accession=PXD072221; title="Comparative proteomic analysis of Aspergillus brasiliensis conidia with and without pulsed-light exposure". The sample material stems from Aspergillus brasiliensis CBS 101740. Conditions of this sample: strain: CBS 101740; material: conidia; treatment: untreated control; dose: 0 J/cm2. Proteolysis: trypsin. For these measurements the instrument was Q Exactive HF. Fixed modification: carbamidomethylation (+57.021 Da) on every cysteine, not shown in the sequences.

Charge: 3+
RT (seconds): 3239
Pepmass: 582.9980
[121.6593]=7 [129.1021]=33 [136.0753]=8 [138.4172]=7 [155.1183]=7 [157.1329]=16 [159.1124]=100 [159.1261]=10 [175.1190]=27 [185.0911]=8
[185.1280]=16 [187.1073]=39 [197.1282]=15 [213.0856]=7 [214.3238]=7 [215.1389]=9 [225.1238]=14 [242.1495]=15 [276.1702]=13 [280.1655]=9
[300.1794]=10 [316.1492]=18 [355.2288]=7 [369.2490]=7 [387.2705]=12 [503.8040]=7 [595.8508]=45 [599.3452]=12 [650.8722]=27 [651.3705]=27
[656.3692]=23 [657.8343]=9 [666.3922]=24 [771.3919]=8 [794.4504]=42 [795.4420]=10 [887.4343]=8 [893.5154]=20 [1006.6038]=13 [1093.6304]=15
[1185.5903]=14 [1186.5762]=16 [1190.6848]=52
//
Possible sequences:
1. SVELQPSLVQSYIKR, probability 0.99
Modified residues: none | Molecular formula: C78H131N21O24 | Theoretical neutral mass: 1745.9676 Da | Intensity explained: 62% | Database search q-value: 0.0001 | From protein: Uncharacterized protein (ASPBRDRAFT_134507, A0A1L9U8C5) | Residues: 368-382 | Protein's organism: Aspergillus brasiliensis | Precursor neutral mass: 1745.972 Da
Annotated peaks: 136.0753 immonium Y, 159.1124 a2+, 175.1190 y1+, 185.0911 internal-PS, 187.1073 b2+, 242.1495 internal-LQ, 316.1492 b3+, 503.8040 y8++, 595.8508 y10++, 650.8722 y11-H2O++, 651.3705 y11-H2O++ M+1, 666.3922 y5+, 794.4504 y6+, 893.5154 y7+, 1006.6038 y8+, 1093.6304 y9+, 1190.6848 y10+